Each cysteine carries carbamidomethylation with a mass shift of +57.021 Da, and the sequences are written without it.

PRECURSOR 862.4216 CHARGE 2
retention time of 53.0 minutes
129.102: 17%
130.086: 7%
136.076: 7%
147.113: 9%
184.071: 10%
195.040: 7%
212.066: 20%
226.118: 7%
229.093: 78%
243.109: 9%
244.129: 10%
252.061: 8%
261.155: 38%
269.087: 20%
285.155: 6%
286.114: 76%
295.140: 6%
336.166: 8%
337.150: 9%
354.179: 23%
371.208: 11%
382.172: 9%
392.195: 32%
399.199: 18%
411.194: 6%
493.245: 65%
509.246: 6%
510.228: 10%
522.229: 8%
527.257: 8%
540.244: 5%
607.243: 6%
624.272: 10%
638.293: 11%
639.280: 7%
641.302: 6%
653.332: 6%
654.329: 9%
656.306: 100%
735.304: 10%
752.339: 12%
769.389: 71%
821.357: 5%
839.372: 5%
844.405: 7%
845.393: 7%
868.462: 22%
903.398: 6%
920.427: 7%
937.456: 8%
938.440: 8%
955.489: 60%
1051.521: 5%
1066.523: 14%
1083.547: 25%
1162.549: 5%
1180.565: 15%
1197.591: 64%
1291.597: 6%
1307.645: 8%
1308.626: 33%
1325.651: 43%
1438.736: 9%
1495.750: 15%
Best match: NNGLQNQSVIYTMNK, very strong
Formula: C72H118N22O25S
Error: -4.2 ppm
Cleavages seen: 13 of 14
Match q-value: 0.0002
From protein: prolyl oligopeptidase (pep, D8DUI0)
Location: 110-124
Protein's organism: Segatella baroniae
Peaks accounted for:
| m/z | ion |
|---|---|
| 129.102 | y1-H2O |
| 130.086 | y1-NH3 |
| 136.076 | imm. Y |
| 147.113 | y1 |
| 212.066 | b2-NH3 |
| 229.093 | b2 |
| 243.109 | int(QN) |
| 244.129 | y2-NH3 |
| 261.155 | y2 |
| 269.087 | b3-NH3 |
| 285.155 | int(NGL) |
| 286.114 | b3 |
| 382.172 | b4-NH3 |
| 392.195 | y3 |
| 399.199 | b4 |
| 493.245 | y4 |
| 509.246 | b5-H2O |
| 510.228 | b5-NH3 |
| 527.257 | b5 |
| 624.272 | b6-NH3 |
| 638.293 | y5-H2O |
| 639.280 | y5-NH3 |
| 641.302 | b6 |
| 654.329 | y11-H2O²⁺ |
| 656.306 | y5 |
| 769.389 | y6 |
| 868.462 | y7 |
| 937.456 | b9-H2O |
| 938.440 | b9-NH3 |
| 955.489 | y8 |
| 1051.521 | b10-NH3 |
| 1066.523 | y9-NH3 |
| 1083.547 | y9 |
| 1180.565 | y10-NH3 |
| 1197.591 | y10 |
| 1307.645 | y11-H2O |
| 1308.626 | y11-NH3 |
| 1325.651 | y11 |
| 1438.736 | y12 |
| 1495.750 | y13 |

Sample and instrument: The sample was obtained from Segatella baroniae B14. Sample conditions: strain: B14; material: cells; medium: M2-B. Enzymatic digestion was performed using trypsin. These are HCD spectra acquired on Q Exactive HF.